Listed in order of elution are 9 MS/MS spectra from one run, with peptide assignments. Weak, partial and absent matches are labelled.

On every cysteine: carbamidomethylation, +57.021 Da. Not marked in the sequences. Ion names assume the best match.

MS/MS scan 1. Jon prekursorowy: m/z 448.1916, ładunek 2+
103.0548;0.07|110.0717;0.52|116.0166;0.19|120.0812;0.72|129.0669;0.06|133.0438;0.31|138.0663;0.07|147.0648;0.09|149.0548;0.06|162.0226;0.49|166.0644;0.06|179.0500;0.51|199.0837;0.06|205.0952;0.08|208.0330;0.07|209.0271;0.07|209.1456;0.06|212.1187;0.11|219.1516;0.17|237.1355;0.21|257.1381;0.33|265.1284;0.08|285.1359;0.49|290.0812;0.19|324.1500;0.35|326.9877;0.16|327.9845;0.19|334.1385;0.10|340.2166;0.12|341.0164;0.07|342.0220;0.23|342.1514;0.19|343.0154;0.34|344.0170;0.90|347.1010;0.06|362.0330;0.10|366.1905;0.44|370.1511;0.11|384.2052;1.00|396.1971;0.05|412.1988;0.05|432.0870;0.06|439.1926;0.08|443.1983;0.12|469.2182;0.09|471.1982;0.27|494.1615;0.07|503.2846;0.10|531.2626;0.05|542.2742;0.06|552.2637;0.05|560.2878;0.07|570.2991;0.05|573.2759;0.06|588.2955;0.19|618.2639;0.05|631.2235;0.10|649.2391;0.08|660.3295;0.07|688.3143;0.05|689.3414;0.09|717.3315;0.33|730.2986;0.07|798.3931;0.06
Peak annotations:
179.0500	y1 +C
649.2391	y5
384.2052	b3 +FVH
531.2626	b4 +F
588.2955	b5 +G
717.3315	b6 +E
290.0812	y2-H2O
347.1010	y3-H2O
494.1615	y4-H2O
631.2235	y5-H2O
730.2986	y6-H2O
366.1905	b3-H2O
257.1381	b4-H2O(2+)
219.1516	a2
689.3414	a6
439.1926	precursor-H2O(2+)
237.1355	int(VH)
285.1359	int(HF)
334.1385	int(FGE)
471.1982	int(HFGE)
110.0717	imm. H
120.0812	imm. F
133.0438	imm. C(cam)
Rank 1: FVHFGEC
How sure: 70%

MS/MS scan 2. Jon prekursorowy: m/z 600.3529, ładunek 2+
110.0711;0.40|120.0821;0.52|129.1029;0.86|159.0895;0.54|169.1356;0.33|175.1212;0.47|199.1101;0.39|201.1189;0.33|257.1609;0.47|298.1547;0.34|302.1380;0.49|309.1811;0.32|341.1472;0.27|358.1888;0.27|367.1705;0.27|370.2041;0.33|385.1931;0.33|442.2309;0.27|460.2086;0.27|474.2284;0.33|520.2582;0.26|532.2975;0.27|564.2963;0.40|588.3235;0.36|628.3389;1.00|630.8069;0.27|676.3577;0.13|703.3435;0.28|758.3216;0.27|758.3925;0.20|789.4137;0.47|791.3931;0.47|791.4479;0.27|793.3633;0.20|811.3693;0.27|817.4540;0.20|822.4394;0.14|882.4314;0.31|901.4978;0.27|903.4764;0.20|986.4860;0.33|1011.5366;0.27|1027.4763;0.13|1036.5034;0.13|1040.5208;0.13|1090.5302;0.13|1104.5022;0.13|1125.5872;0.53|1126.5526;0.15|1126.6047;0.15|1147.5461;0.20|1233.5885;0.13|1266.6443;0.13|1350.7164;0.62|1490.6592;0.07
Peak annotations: none made
Rank 1: no reliable match

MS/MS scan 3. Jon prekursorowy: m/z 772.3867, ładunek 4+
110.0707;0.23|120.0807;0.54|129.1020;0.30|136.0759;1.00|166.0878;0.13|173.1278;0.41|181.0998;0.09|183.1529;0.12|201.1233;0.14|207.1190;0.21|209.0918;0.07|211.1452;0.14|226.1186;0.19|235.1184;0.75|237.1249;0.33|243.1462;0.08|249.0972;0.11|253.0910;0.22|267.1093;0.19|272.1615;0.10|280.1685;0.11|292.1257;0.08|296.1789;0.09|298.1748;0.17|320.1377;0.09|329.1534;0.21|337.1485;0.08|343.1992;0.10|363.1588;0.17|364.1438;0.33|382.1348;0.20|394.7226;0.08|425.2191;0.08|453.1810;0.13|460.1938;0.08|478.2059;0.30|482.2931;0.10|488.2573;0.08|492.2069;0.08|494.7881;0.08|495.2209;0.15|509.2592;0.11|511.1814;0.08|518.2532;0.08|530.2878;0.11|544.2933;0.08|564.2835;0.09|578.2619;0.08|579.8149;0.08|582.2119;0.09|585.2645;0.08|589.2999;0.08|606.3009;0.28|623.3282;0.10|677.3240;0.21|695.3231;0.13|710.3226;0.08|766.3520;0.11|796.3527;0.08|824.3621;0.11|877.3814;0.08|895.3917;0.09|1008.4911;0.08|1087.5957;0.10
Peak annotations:
166.0878	y1 +F
329.1534	y2 +Y
201.1233	b2 +SL
298.1748	b3 +P
564.2835	b5 +HE
280.1685	b3-H2O
173.1278	a2
272.1615	int(SLA)
343.1992	int(SLAA)
478.2059	int(PHEN)
495.2209	int(HDEL)
511.1814	int(EHDE)
606.3009	int(PHENK)
110.0707	imm. H
120.0807	imm. F
136.0759	imm. Y
Rank 1: SLPHENKPLSLAAYQANKAEHDELTYF
How sure: 60%

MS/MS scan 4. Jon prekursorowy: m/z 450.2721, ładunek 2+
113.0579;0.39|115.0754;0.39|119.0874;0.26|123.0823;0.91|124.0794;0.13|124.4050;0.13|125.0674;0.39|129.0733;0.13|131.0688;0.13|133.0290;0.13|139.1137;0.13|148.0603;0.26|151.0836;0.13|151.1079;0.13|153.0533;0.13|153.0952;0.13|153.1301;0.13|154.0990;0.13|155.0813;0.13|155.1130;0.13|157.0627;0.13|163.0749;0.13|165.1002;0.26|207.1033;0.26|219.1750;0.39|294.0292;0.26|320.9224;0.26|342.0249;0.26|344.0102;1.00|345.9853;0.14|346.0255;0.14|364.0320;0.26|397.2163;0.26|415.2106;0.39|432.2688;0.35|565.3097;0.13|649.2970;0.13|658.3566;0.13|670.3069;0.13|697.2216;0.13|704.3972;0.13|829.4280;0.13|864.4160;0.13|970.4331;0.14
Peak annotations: none made
Rank 1: no reliable match

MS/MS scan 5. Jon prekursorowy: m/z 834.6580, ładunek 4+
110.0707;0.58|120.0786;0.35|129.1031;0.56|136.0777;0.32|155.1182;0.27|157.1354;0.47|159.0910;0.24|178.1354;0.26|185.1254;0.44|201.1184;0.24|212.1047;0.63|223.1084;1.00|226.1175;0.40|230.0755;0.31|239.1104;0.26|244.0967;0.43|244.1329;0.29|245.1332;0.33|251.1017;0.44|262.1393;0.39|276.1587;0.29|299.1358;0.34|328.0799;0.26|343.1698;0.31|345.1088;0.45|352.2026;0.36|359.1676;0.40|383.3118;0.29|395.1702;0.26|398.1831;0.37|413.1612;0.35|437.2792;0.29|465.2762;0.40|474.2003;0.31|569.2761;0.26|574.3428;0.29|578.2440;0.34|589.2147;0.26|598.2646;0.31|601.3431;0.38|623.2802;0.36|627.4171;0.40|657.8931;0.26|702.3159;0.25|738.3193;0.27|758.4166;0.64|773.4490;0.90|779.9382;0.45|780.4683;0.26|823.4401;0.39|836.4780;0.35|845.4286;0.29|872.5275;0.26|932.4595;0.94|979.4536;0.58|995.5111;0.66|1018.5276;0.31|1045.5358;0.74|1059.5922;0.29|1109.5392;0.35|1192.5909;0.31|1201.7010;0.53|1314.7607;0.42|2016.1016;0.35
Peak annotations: none made
Rank 1: unassigned

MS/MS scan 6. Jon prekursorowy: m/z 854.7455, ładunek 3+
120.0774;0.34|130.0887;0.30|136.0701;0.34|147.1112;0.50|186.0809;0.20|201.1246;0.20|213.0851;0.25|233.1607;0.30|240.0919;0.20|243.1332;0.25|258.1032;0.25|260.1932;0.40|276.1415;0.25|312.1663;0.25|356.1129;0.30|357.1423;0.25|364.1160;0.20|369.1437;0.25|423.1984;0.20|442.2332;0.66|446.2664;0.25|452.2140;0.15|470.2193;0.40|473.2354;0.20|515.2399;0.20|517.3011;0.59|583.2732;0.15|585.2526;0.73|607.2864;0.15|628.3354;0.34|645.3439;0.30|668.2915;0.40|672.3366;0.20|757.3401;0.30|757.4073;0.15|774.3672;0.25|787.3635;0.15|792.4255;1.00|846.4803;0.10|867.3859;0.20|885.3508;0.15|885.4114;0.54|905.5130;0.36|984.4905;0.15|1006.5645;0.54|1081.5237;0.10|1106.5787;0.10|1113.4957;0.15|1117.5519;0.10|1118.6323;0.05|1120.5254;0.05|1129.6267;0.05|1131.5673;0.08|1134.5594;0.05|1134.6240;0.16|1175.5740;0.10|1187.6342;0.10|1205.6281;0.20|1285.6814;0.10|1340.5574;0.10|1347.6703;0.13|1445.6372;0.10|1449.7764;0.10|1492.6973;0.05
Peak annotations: none made
Rank 1: not identified

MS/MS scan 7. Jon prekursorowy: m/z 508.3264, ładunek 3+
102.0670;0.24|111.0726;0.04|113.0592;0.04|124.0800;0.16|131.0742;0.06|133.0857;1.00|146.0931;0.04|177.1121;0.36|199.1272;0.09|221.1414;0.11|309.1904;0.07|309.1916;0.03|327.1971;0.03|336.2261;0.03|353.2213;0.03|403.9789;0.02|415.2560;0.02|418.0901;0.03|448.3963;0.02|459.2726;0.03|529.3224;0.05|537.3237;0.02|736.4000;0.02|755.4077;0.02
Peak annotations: none made
Rank 1: unidentified

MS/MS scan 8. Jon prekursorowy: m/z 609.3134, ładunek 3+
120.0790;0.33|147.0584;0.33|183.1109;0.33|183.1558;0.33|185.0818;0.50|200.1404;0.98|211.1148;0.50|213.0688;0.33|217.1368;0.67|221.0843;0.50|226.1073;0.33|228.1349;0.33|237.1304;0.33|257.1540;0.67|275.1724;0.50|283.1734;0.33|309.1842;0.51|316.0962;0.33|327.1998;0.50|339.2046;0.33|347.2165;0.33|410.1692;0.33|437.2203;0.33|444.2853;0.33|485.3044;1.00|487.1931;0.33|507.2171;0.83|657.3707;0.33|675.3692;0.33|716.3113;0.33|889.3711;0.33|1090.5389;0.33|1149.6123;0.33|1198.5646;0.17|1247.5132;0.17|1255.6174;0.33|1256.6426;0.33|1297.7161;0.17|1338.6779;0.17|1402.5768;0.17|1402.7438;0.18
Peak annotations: none made
Rank 1: no peptide assigned

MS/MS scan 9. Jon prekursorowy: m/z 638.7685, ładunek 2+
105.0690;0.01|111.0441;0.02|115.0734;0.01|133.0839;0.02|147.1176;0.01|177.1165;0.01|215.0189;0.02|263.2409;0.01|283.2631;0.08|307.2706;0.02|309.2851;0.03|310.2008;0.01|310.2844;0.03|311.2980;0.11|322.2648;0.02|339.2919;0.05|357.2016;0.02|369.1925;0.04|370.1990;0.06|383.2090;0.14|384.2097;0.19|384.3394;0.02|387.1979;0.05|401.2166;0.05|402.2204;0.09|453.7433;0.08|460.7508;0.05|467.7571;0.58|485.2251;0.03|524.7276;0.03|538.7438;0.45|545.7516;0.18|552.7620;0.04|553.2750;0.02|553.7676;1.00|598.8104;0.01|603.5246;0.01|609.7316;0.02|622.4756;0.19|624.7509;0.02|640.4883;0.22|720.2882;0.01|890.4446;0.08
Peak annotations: none made
Rank 1: no reliable match

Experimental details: Species sampled: Oryctolagus cuniculus. Sample conditions: strain: paternal line R; material: seminal plasma; extract: 1D SDS-PAGE gel slices, in-gel trypsin digest. The digest was prepared with trypsin. The mass spectrometer was TripleTOF 5600.